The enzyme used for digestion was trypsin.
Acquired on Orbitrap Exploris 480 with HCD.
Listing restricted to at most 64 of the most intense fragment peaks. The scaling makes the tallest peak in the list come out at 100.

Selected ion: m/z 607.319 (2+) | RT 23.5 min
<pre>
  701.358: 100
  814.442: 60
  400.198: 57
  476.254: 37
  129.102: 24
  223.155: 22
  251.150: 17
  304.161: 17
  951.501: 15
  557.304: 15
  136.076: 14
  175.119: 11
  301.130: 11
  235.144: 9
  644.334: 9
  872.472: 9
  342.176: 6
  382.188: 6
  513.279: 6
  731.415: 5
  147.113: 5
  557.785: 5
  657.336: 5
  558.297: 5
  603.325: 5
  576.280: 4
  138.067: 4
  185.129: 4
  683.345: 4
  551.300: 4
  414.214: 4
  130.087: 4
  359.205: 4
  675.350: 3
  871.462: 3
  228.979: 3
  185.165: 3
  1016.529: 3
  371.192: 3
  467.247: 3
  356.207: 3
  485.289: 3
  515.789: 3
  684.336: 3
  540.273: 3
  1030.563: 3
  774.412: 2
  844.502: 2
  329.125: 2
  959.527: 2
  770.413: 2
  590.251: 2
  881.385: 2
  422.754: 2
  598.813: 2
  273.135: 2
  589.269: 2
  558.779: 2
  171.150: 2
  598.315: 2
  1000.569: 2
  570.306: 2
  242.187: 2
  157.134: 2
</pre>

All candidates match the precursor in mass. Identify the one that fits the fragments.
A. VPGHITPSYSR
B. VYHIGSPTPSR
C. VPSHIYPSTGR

VYHIGSPTPSR, option B.

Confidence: 0.99
Annotation:
136.076: imm Y
175.119: y1
223.155: int(HI-CO)
235.144: a2
251.150: int(HI)
273.135: int(YH-CO)
301.130: int(YH)
342.176: y3-NH3
359.205: y3
382.188: b3-H2O
400.198: b3
414.214: int(YHI)
467.247: y9-H2O(2+)
476.254: y9(2+)
485.289: a4
513.279: b4
540.273: y5-NH3
557.304: y5
557.785: y10(2+)
570.306: b5
598.315: parent-H2O(2+)
598.813: parent-NH3(2+)
644.334: y6
657.336: b6
683.345: y7-H2O
684.336: y7-NH3
701.358: y7
814.442: y8
951.501: y9